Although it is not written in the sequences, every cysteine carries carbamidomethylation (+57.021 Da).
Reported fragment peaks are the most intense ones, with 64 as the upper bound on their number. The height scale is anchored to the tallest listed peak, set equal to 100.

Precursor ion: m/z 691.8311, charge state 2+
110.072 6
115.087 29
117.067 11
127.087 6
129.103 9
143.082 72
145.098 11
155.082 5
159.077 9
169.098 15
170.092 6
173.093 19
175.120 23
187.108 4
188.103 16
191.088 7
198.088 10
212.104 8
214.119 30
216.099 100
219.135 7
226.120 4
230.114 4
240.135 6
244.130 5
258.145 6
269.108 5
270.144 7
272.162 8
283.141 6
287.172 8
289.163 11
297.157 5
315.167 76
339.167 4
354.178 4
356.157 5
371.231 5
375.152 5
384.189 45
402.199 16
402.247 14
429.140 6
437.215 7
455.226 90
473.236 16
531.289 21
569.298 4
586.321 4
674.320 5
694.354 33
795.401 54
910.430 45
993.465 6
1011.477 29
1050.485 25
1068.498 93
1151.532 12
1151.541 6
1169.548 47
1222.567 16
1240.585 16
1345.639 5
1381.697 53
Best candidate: AAATGTDTYELNR
Chance of being right: 99%
Next best: none
Modified residues: none; Molecular formula: C57H91N17O23; Theoretical neutral mass: 1381.6474 Da; Precursor mass error: +0.2 ppm; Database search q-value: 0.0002; Protein: FeS cluster assembly protein SufD (sufD, A0ABY3Z9H1); Species: Streptomyces rimosus
Peak identities:
110.072 6 ?
115.087 29 a2
117.067 11 ?
127.087 6 ?
129.103 9 ?
143.082 72 b2
145.098 11 AT-28 internal
155.082 5 AT-18 internal
159.077 9 TG internal
169.098 15 ?
170.092 6 ?
173.093 19 AT internal
175.120 23 y1
187.108 4 ?
188.103 16 ?
191.088 7 ?
198.088 10 ?
212.104 8 ATG-18 internal
214.119 30 b3
216.099 100 ?
219.135 7 ?
226.120 4 AAT-18 internal
230.114 4 ATG internal
240.135 6 ?
244.130 5 AAT internal
258.145 6 ?
269.108 5 ?
270.144 7 ?
272.162 8 ?
283.141 6 ?
287.172 8 a4
289.163 11 y2
297.157 5 b4-18
315.167 76 b4
339.167 4 ?
354.178 4 b5-18
356.157 5 ?
371.231 5 ?
375.152 5 TGTD internal
384.189 45 ?
402.199 16 ?
402.247 14 y3
429.140 6 ?
437.215 7 ?
455.226 90 b6-18
473.236 16 b6
531.289 21 y4
569.298 4 ?
586.321 4 ?
674.320 5 ?
694.354 33 y5
795.401 54 y6
910.430 45 y7
993.465 6 y8-18
1011.477 29 y8
1050.485 25 y9-18
1068.498 93 y9
1151.532 12 y10-18
1151.541 6 ?
1169.548 47 y10
1222.567 16 y11-18
1240.585 16 y11
1345.639 5 ?
1381.697 53 ?

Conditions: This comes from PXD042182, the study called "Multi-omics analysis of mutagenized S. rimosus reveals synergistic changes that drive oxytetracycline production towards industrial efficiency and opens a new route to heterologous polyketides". The origin of the sample is Streptomyces rimosus subsp. rimosus. The sample: material: cells. Proteolytic enzyme: trypsin. The spectra were recorded on Q Exactive HF. The software merged each recognised isotope cluster into one peak at charge 1.